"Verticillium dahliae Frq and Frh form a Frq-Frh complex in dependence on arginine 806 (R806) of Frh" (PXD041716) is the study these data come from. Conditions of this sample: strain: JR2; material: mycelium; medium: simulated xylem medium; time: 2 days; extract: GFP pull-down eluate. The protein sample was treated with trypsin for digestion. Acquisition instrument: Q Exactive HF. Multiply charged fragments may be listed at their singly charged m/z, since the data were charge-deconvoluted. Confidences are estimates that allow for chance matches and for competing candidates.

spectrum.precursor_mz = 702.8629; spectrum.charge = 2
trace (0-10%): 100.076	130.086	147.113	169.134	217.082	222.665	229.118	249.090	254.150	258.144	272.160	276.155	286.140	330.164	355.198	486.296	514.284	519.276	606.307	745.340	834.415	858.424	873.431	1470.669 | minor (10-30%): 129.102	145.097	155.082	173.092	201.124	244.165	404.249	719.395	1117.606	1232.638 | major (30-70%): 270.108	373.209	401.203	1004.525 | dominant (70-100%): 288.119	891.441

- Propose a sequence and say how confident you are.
  ATDILGDLSDKEK
ID confidence: very strong, 99%

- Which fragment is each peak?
  129.102 [y1-H2O]; 130.086 [y1-NH3]; 145.097 [a2]; 147.113 [y1]; 155.082 [b2-H2O]; 173.092 [b2]; 201.124 [int LS]; 217.082 [int TD]; 229.118 [int DI]; 258.144 [y2-H2O]; 270.108 [b3-H2O]; 276.155 [y2]; 286.140 [int LGD]; 288.119 [b3]; 330.164 [int TDI]; 373.209 [a4]; 401.203 [b4]; 404.249 [y3]; 514.284 [b5]; 519.276 [y4]; 606.307 [y5]; 719.395 [y6]; 834.415 [y7]; 873.431 [y8-H2O]; 891.441 [y8]; 1004.525 [y9]; 1117.606 [y10]; 1232.638 [y11]

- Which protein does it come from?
  Malate dehydrogenase (VDGE_06317, A0A444RRG8), residues 349 to 361; the same sequence is also encoded elsewhere (other genes: 1).

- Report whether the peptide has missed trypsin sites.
  The peptide has 1, after K11.

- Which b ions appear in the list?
  b2, b3, b4 and b5.